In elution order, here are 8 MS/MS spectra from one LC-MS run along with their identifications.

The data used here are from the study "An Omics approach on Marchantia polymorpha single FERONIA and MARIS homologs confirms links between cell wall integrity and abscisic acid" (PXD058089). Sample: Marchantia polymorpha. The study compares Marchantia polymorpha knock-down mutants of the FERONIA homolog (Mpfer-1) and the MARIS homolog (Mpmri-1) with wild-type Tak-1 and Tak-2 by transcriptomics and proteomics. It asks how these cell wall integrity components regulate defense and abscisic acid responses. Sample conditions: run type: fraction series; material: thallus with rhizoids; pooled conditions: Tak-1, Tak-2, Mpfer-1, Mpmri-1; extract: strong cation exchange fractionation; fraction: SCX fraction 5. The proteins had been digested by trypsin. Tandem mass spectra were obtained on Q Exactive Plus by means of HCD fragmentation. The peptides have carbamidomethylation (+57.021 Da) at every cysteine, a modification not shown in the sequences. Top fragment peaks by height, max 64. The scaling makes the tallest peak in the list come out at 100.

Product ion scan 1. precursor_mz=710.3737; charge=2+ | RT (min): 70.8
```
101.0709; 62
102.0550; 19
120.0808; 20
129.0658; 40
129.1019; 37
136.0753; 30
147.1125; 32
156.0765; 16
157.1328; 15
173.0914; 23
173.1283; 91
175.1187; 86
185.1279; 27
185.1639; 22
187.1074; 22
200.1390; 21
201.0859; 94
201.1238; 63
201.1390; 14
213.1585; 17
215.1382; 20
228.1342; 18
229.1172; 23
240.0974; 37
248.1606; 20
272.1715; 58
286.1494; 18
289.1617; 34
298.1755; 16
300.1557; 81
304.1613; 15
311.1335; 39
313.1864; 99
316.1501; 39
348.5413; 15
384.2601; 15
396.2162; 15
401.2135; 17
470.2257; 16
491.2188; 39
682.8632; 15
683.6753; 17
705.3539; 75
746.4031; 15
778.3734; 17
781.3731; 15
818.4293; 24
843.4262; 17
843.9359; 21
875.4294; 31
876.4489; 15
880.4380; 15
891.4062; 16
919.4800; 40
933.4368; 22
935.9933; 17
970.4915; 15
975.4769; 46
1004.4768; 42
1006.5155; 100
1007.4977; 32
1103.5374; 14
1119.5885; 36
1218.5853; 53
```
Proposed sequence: AEVLSTITISDNR with an M+1 precursor, fairly confident, 90%
Modifications: none
Backbone bonds with an ion: 9 of 12
Assigned peaks:
  1006.5155 y9
  201.0859 b2
  175.1187 y1
  300.1557 b3
  705.3539 y6
  919.4800 y8
  491.2188 y4
  316.1501 internal-ISD
  1119.5885 y10
  289.1617 y2
  818.4293 y7
  173.0914 a2
  102.0550 imm(E)
  401.2135 y7-NH3²⁺

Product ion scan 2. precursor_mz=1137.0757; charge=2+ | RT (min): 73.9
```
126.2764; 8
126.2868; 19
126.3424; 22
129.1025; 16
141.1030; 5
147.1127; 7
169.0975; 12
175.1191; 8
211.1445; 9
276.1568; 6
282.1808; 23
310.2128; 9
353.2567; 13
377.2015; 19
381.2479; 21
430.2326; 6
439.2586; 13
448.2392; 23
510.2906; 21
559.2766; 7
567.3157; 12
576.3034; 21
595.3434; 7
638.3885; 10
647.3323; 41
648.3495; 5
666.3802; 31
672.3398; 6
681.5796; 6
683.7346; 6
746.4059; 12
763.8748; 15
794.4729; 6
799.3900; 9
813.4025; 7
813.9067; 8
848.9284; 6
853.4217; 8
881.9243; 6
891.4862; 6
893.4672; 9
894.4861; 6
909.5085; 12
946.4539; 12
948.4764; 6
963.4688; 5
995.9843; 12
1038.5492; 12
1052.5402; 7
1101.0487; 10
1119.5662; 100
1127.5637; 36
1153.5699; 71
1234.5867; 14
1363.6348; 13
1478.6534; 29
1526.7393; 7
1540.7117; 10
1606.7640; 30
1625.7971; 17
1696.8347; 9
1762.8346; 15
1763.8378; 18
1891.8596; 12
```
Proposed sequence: APLVEGVKDEDPEFVAQATEK with an M+1 precursor, confident, 99%
Modifications: none
Backbone bonds with an ion: 19 of 20
Assigned peaks:
  1119.5662 y10
  1153.5699 b11
  647.3323 y6
  1127.5637 prec-H2O²⁺
  666.3802 b7
  1606.7640 y14
  1478.6534 y13
  282.1808 b3
  448.2392 y4
  510.2906 b5
  381.2479 b4
  576.3034 y5
  377.2015 y3
  1763.8378 y16 M+1
  1625.7971 b15
  129.1025 y1-H2O
  1762.8346 y16
  763.8748 b14²⁺
  1234.5867 y11
  353.2567 a4
  1363.6348 y12
  1891.8596 y17
  995.9843 y18²⁺
  909.5085 b9
  1038.5492 b10
  169.0975 b2
  746.4059 y7
  567.3157 b6
  946.4539 y17²⁺
  638.3885 a7
  1101.0487 y20²⁺
  1696.8347 b16
  211.1445 internal-PL
  310.2128 internal-PLV
  893.4672 y8
  813.9067 b15²⁺ M+1
  853.4217 y15²⁺
  813.4025 b15²⁺
  559.2766 y5-NH3
  595.3434 internal-PLVEGV
  1052.5402 y19²⁺
  147.1127 y1
  1526.7393 b14
  891.4862 b9-H2O
  848.9284 b16²⁺
  948.4764 b18²⁺
  881.9243 y16²⁺
  276.1568 y2
  794.4729 b8
  430.2326 y4-H2O
  141.1030 a2

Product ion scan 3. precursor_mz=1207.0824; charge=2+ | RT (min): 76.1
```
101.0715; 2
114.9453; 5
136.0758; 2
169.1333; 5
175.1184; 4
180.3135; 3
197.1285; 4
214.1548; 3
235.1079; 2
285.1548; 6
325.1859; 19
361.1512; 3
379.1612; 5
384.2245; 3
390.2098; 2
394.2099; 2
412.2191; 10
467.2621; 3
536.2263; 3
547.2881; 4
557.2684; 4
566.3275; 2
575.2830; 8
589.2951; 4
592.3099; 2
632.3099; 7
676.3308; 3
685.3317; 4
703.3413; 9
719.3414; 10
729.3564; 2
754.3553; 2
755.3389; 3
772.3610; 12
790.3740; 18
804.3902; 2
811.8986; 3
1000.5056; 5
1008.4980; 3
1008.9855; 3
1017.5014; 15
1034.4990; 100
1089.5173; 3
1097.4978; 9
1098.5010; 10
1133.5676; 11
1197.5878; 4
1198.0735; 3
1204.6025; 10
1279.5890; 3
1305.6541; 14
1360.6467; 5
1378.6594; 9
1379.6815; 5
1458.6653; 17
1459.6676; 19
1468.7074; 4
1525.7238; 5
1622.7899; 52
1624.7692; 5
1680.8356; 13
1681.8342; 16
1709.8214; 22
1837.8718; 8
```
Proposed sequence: YAGSPVQSPGYTAVPFASGGSANAR with an M+1 precursor, confident, 99%
Modifications: none
Backbone bonds with an ion: 16 of 24
Assigned peaks:
  1034.4990 y11
  1622.7899 b16
  1709.8214 y18
  325.1859 internal-PVQ
  790.3740 b8
  1017.5014 y21²⁺
  1305.6541 y14
  772.3610 b8-H2O
  1133.5676 y12
  412.2191 internal-SPVQ
  719.3414 y8
  1204.6025 y13
  1378.6594 b14
  703.3413 b7
  575.2830 b6
  1837.8718 b19
  632.3099 y7
  169.1333 internal-PV-CO
  1360.6467 b14-H2O
  379.1612 b4
  1525.7238 y16
  175.1184 y1
  557.2684 b6-H2O
  685.3317 b7-H2O
  197.1285 internal-PV
  1468.7074 y15
  1197.5878 prec-H2O²⁺
  589.2951 internal-PGYTAV
  547.2881 a6
  1198.0735 prec-NH3²⁺
  811.8986 y17²⁺
  1279.5890 b13
  1008.9855 y21-NH3²⁺
  1089.5173 y23²⁺
  361.1512 b4-H2O
  1008.4980 y21-H2O²⁺
  101.0715 imm(Q)
  235.1079 b2
  136.0758 imm(Y)

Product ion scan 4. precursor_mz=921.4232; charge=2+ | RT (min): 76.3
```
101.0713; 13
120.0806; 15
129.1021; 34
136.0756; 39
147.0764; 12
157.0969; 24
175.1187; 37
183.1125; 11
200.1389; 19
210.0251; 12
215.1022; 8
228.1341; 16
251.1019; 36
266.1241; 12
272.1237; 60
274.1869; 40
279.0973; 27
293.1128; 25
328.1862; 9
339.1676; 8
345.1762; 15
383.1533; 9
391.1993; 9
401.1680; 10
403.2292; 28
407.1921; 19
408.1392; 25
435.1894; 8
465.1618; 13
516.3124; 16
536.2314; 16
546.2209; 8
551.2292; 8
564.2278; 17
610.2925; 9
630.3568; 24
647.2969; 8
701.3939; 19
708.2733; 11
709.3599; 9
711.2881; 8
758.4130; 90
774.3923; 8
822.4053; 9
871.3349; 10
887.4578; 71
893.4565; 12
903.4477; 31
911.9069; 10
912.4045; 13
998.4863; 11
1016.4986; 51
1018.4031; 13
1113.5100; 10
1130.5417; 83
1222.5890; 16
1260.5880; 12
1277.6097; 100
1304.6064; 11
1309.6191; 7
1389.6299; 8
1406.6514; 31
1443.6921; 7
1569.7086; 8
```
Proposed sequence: GVDYEFNEEGANLEVR with an M+1 precursor, confident, 99%
Modifications: none
Backbone bonds with an ion: 14 of 15
Assigned peaks:
  1277.6097 y11
  758.4130 y7
  1130.5417 y10
  887.4578 y8
  272.1237 b3
  1016.4986 y9
  274.1869 y2
  136.0756 imm(Y)
  175.1187 y1
  251.1019 internal-DY-CO
  129.1021 a2
  1406.6514 y12
  403.2292 y3
  279.0973 internal-DY
  293.1128 internal-YE
  408.1392 internal-DYE
  157.0969 b2
  630.3568 y5
  200.1389 internal-NL-CO
  407.1921 a4
  701.3939 y6
  564.2278 b5
  228.1341 internal-NL
  516.3124 y4
  536.2314 a5
  120.0806 imm(F)
  912.4045 prec-NH3²⁺
  1260.5880 y11-NH3
  998.4863 y9-H2O
  911.9069 prec-H2O²⁺
  1113.5100 y10-NH3
  1569.7086 y13
  435.1894 b4
  1389.6299 y12-NH3
  215.1022 internal-VD
  546.2209 b5-H2O

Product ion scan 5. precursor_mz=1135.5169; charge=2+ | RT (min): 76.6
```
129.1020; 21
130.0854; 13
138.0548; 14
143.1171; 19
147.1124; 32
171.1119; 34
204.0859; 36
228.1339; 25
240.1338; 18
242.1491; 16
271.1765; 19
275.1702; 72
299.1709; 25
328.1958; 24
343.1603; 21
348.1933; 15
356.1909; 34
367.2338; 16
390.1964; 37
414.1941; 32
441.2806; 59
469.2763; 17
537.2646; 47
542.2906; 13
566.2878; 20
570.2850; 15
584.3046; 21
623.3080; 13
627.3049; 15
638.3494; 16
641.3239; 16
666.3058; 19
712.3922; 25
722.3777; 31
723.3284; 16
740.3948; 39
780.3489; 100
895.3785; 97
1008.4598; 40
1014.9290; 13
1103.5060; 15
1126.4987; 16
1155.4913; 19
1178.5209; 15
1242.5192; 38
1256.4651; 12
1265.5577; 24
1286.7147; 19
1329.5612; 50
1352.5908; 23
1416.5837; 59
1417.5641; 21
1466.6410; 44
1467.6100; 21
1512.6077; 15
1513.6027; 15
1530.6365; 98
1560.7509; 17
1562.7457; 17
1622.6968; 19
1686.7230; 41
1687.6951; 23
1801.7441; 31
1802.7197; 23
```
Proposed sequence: GLAGGLN(deam)GVNSSSM(ox)IDGGEFDGAK, confident, 99%
Modifications: deamidation on N7 and oxidation on M14
Backbone bonds with an ion: 21 of 23
Assigned peaks:
  780.3489 y8
  1530.6365 y15
  895.3785 y9
  275.1702 y3
  1416.5837 y14
  441.2806 a6
  1329.5612 y13
  537.2646 y5
  1466.6410 y15-CH4SO
  1686.7230 y17
  1008.4598 y10
  740.3948 b9
  1242.5192 y12
  390.1964 y4
  356.1909 b5
  171.1119 b2
  147.1124 y1
  722.3777 b9-H2O
  1801.7441 y18
  712.3922 a9
  228.1339 internal-GGL
  299.1709 b4
  1265.5577 y13-CH4SO
  328.1958 a5
  1352.5908 y14-CH4SO
  343.1603 internal-GGLN(deam)
  584.3046 b7
  129.1020 y1-H2O
  566.2878 b7-H2O
  666.3058 y6
  143.1171 a2
  271.1765 a4
  1155.4913 y11
  469.2763 b6
  723.3284 y7
  242.1491 b3
  641.3239 b8
  1126.4987 prec-H2O²⁺
  1513.6027 y15-NH3
  1103.5060 prec-CH4SO²⁺
  1178.5209 y12-CH4SO
  1512.6077 y15-H2O
  130.0854 y1-NH3
  623.3080 b8-H2O
  1014.9290 y21²⁺

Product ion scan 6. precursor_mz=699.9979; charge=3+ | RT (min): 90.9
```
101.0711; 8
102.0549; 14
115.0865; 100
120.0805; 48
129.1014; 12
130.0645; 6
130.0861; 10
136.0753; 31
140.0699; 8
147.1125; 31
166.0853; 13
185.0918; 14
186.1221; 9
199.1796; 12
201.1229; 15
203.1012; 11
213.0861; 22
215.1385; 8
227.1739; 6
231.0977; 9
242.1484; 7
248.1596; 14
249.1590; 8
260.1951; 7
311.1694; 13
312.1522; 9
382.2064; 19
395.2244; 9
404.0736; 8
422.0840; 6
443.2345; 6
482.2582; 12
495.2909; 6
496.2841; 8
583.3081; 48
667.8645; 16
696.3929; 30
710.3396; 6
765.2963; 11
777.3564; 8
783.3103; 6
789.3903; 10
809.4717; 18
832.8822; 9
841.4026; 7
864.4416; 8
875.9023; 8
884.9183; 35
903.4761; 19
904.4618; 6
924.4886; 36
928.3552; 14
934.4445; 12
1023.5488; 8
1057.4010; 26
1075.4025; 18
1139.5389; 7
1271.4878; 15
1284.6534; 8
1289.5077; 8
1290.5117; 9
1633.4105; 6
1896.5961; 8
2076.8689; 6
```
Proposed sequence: ETVSQTDYEVDLITSFTK with a sodium ion in place of a proton (+21.982 Da); the site is not settled, fairly confident, 90%
Assigned peaks:
  583.3081 y5
  120.0805 imm(F)
  924.4886 y8
  884.9183 y15²⁺
  136.0753 imm(Y)
  147.1125 y1
  696.3929 y6
  1057.4010 b9-H2O
  213.0861 b2-H2O
  1075.4025 b9
  809.4717 y7
  201.1229 internal-TV
  1271.4878 b11-H2O
  248.1596 y2
  928.3552 b8-H2O
  102.0549 a1
  482.2582 y4
  129.1014 y1-H2O
  199.1796 internal-LI-CO
  934.4445 y16²⁺
  203.1012 a2
  765.2963 b7-H2O
  130.0861 y1-NH3
  312.1522 b3-H2O
  395.2244 y3
  832.8822 y14-NH3²⁺
  231.0977 b2
  1290.5117 b11 M+1
  777.3564 y13²⁺
  101.0711 imm(Q)
  1289.5077 b11
  215.1385 internal-IT
  875.9023 y15-H2O²⁺
  841.4026 y14²⁺
  227.1739 internal-LI
  783.3103 b7

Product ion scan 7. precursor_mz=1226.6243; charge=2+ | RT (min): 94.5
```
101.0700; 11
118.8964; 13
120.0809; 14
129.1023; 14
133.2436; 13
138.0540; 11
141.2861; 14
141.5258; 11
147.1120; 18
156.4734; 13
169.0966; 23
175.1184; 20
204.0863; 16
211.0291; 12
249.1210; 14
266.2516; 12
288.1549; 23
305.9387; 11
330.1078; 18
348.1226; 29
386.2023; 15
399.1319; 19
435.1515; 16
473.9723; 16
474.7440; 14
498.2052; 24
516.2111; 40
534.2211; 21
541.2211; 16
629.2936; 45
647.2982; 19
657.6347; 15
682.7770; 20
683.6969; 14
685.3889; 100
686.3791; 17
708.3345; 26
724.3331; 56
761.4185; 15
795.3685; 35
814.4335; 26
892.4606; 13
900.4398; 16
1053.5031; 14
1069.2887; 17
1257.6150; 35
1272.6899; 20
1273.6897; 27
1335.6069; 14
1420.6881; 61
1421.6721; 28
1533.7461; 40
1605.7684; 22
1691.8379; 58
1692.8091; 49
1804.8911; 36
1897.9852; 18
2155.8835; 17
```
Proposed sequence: EM(ox)ASVLISALYNDTIEPEQLAK with an M+1 precursor, fairly confident, 90%
Modifications: oxidation on M2
Backbone bonds with an ion: 11 of 21
Assigned peaks:
  685.3889 y6
  1420.6881 y12
  1691.8379 y15
  629.2936 b6-H2O
  516.2111 b5-H2O
  1533.7461 y13
  1804.8911 y16
  1257.6150 y11
  348.1226 b3
  814.4335 y7
  534.2211 b5
  647.2982 b6
  147.1120 y1
  330.1078 b3-H2O
  435.1515 b4
  900.4398 b9-H2O
  129.1023 y1-H2O
  101.0700 imm(Q)

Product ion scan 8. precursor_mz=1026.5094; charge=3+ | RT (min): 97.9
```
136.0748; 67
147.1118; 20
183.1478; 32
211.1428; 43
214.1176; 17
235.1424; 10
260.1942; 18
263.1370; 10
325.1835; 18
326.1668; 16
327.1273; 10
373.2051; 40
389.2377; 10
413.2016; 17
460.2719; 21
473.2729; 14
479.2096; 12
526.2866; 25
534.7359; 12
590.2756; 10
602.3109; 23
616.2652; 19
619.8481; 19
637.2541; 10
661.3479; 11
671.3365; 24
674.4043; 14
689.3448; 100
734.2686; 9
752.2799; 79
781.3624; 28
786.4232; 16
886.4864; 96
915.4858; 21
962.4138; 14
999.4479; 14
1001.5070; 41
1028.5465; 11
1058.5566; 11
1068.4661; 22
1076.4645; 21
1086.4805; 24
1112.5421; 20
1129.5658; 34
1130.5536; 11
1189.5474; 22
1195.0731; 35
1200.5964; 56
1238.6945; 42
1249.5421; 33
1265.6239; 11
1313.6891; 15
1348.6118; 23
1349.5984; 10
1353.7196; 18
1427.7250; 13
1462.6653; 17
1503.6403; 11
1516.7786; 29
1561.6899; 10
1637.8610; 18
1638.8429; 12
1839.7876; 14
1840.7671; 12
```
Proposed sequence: VTDPLYPGGDYFDPLNLAQDPDTLAELK, fairly confident, 90%
Modifications: none
Backbone bonds with an ion: 15 of 27
Assigned peaks:
  689.3448 b6
  886.4864 y8
  136.0748 imm(Y)
  1200.5964 y11
  211.1428 internal-PL
  1001.5070 y9
  1195.0731 y22²⁺
  1129.5658 y10
  183.1478 internal-PL-CO
  526.2866 b5
  671.3365 b6-H2O
  460.2719 y4
  147.1118 y1
  1112.5421 y10-NH3
  1637.8610 y15
  325.1835 internal-PLN
  260.1942 y2
  413.2016 b4
  326.1668 internal-DPL
  1313.6891 y12
  674.4043 y6
  1427.7250 y13
  661.3479 a6
  327.1273 internal-PGGD
  389.2377 y3
  637.2541 internal-PGGDYF